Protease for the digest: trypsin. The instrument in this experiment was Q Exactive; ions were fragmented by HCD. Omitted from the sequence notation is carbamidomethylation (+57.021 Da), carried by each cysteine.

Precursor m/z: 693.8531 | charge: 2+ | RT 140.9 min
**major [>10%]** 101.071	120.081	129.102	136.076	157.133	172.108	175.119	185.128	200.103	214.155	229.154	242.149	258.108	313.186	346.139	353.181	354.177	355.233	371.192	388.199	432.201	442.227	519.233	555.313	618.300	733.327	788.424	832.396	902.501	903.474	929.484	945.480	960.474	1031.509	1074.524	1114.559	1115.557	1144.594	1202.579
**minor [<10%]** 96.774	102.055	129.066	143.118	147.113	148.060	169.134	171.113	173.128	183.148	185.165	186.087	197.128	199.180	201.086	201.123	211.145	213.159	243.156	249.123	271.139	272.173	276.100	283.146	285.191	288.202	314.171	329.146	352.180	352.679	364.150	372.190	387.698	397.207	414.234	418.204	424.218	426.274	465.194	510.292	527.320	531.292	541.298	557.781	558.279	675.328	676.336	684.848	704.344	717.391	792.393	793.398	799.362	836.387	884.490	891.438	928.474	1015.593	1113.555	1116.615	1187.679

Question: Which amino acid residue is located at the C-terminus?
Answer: Arginine (R)

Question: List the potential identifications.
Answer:
* ALGAELVDVSCPR	99%

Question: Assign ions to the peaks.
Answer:
242.149 → b3+
214.155 → a3+
733.327 → y6+
832.396 → y7+
945.480 → y8+
157.133 → a2+
101.071 → internal GA-CO
1074.524 → y9+
618.300 → y5+
519.233 → y4+
1202.579 → y11+
185.128 → b2+
175.119 → y1+
442.227 → b5+
258.108 → internal GAE
555.313 → b6+
313.186 → b4+
371.192 → internal LGAE
432.201 → y3+
129.066 → internal GA
285.191 → a4+
272.173 → y2+
527.320 → a6+
102.055 → Imm-E
201.086 → internal AE
414.234 → a5+
171.113 → internal LG
424.218 → b5-H2O+
143.118 → internal LG-CO
213.159 → internal LV
185.165 → internal LV-CO
684.848 → precursor-H2O++
314.171 → internal AEL